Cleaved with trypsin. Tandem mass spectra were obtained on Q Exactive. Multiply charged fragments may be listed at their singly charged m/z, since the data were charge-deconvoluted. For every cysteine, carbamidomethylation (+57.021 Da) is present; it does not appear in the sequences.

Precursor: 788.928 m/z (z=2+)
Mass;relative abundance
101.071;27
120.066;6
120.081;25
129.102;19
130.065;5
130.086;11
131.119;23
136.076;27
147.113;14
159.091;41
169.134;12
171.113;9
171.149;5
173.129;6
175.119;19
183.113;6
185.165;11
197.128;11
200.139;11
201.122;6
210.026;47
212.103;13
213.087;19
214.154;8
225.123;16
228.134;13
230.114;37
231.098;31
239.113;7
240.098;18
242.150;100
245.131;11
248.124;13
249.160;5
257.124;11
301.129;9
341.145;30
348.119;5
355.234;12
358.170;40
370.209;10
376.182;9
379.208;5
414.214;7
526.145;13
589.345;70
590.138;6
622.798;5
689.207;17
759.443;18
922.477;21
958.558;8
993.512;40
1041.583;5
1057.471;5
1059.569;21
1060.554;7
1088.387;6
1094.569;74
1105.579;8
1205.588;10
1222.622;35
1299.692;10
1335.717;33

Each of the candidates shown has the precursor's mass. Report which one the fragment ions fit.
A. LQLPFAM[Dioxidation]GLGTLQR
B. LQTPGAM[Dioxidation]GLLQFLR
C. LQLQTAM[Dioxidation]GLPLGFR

C = LQLQTAM[Dioxidation]GLPLGFR.

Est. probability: 0.90
Ions assigned:
m/z 101.071: imm. Q
m/z 120.081: imm. F
m/z 171.113: int(GL)
m/z 175.119: y(1)
m/z 212.103: int(QT-H2O)
m/z 214.154: a(2)
m/z 225.123: b(2)-NH3
m/z 230.114: int(QT)
m/z 242.150: b(2)
m/z 355.234: b(3)
m/z 370.209: int(QLQ)
m/z 379.208: y(3)
m/z 589.345: y(5)
m/z 759.443: y(7)
m/z 922.477: y(8)
m/z 993.512: y(9)
m/z 1094.569: y(10)
m/z 1205.588: y(11)-NH3
m/z 1222.622: y(11)
m/z 1335.717: y(12)